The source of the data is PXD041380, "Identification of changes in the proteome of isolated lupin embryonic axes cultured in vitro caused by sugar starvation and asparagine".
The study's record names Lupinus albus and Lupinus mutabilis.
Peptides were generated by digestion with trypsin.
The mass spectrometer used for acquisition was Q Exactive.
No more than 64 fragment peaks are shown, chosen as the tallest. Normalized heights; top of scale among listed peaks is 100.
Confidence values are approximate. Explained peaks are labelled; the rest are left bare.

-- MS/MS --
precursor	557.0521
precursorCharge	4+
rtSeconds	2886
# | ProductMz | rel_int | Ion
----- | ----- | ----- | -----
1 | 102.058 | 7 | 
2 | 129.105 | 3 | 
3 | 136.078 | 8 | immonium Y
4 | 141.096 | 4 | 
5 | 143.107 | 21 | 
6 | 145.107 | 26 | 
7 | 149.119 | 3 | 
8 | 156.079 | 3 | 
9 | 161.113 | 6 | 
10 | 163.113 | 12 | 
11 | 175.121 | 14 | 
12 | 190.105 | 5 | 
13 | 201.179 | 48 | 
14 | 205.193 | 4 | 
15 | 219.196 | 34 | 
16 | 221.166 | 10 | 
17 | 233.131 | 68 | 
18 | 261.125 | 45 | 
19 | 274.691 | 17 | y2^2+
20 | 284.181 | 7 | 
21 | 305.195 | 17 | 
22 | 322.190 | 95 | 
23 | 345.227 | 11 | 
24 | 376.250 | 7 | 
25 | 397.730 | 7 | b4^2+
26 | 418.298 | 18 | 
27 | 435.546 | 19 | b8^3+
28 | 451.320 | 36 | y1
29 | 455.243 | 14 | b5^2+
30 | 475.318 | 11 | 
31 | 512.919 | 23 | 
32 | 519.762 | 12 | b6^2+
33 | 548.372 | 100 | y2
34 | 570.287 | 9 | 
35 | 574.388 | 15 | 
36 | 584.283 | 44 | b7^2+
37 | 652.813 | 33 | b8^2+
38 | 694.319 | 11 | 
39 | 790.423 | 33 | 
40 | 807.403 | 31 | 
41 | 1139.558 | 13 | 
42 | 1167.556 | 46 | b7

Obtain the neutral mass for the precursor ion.
Take the m/z, subtract 1.00728, multiply what remains by 4, and you get 2224.179 Da.

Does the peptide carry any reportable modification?
Yes. Mods: an iTRAQ 8-plex tag on the N-terminus and an iTRAQ 8-plex tag on K13.

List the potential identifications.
{"(itraq8)-RAFDDEEHPYLPK(itraq8)": "very strong"}

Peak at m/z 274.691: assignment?
The peak at m/z 274.691 is assigned to y2^2+, which represents the last 2 residues (PK), charge 2+.